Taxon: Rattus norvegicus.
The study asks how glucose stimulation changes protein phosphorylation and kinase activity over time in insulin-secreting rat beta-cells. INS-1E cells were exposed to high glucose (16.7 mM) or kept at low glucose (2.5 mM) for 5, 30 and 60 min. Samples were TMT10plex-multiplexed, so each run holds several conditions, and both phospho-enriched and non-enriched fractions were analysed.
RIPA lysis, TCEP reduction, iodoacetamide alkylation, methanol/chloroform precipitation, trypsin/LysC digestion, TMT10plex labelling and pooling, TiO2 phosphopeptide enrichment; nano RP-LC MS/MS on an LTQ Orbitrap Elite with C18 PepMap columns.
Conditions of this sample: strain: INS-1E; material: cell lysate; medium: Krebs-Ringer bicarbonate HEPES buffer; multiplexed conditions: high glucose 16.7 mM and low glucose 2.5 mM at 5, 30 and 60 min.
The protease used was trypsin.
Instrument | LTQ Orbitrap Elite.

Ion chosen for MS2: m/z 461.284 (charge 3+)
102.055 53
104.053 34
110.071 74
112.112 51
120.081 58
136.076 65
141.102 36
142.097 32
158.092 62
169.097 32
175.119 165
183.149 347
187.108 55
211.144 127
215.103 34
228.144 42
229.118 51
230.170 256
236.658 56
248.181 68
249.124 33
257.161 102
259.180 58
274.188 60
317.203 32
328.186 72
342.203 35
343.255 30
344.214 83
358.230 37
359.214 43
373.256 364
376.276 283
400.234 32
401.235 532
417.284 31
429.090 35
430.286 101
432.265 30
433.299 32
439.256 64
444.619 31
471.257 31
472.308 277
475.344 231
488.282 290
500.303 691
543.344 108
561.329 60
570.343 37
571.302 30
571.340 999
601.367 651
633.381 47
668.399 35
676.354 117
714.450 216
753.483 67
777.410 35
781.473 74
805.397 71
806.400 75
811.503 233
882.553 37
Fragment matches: 571.340 -> b4, 500.303 -> b3, 601.367 -> y5, 401.235 -> b2, 373.256 -> y3, 183.149 -> int(PI-CO), 488.282 -> y4, 472.308 -> a3, 230.170 -> cleaved tag, 811.503 -> y7, 714.450 -> y6, 175.119 -> y1, 211.144 -> int(PI), 543.344 -> a4, 257.161 -> y2-NH3, 344.214 -> b1, 781.473 -> b6, 328.186 -> int(IDV), 753.483 -> a6, 439.256 -> int(PIID), 158.092 -> y1-NH3, 274.188 -> y2, 187.108 -> int(DV-CO), 229.118 -> int(ID), 141.102 -> int(AP-CO), 342.203 -> int(IID), 668.399 -> b5, 215.103 -> int(DV), 169.097 -> int(AP), 471.257 -> y4-NH3
Top hit: (+229.16)-NGVAPIIDVVR
Conf.: confident, 99%
Modified residues: a TMT 6/10/11-plex tag on the N-terminus
Chemical formula: C59[13C]4H109N16[15N]O17
Backbone bonds with an ion: 10 of 10
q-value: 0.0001
Neutral mass: 1380.830 Da